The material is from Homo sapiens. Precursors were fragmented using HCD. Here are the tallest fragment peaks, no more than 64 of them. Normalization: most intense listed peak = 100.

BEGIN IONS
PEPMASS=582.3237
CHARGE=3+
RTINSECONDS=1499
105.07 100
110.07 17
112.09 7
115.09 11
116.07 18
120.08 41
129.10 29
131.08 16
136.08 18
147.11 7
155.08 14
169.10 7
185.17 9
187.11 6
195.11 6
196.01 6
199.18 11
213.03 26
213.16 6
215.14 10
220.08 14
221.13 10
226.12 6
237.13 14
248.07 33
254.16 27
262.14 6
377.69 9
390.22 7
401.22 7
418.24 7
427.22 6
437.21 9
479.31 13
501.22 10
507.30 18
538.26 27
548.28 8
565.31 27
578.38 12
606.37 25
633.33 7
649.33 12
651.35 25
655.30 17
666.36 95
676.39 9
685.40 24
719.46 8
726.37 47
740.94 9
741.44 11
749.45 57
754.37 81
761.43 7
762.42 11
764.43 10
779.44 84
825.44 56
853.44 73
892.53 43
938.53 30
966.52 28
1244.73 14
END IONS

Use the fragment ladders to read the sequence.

Precursor: m/z 582.3237; charge: 3+; neutral mass: 1743.949 Da.

y ladder, starting at 19.018 for water plus a proton, read from the C-terminus:
y1 147.11: +128.09 = K
y2 262.14: +115.03 = D
y3 418.24: +156.10 = R
y4 565.31: +147.07 = F
y5 666.36: +101.05 = T
y6 779.44: +113.08 = L/I
y7 892.53: +113.09 = L/I
y? 1244.73: +352.20 = a gap (residues unknown)
From the last y ion to the whole peptide (MH+): 500.23 = a gap (residues unknown)

b ions read from the N-terminal end; the starting point is a proton (1.007):
b2 248.07: +247.06 = perhaps C(+57.02) + S (order unknown)
b4 501.22: +253.15 = perhaps P + R (order unknown)
b6 655.30: +154.08 = perhaps G + P (order unknown)
b7 754.37: +99.07 = V
b8 853.44: +99.07 = V
b9 966.52: +113.08 = L/I

Reading, N- to C-terminus: [247.06][253.15][154.08]VVLLTFRDK (unresolved stretches are given as masses). I and L are not distinguished.

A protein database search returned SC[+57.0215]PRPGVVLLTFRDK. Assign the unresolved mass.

The gap of 247.06 is SC[+57.0215], calculated 247.063.
The gap of 253.15 is PR, calculated 253.154.
The gap of 154.08 is PG, calculated 154.074.
Whole peptide: calculated 1743.945 Da, measured 1743.949.

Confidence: 0.99
Ions assigned: 666.36 y5 | 779.44 y6 | 754.37 b7 | 853.44 b8 | 749.45 y13^2 | 825.44 a8 | 726.37 a7 | 892.53 y7 | 120.08 imm F | 248.07 b2 | 938.53 a9 | 129.10 y1-18 | 966.52 b9 | 565.31 y4 | 254.16 PR internal | 606.37 PRPGVV internal | 507.30 PRPGV internal | 655.30 b6 | 155.08 PG internal | 220.08 a2 | 1244.73 y11 | 649.33 y5-17 | 762.42 y6-17 | 741.44 y13-17^2 M+1 | 215.14 LT internal | 501.22 b4 | 185.17 VL-28 internal | 740.94 y13-17^2 | 377.69 b7^2 | 548.28 y4-17 | 418.24 y3 | 112.09 imm R-17 | 401.22 y3-17 | 147.11 y1 | 390.22 y6^2 | 761.43 y6-18 | 213.16 VL internal | 262.14 y2 | 427.22 b8^2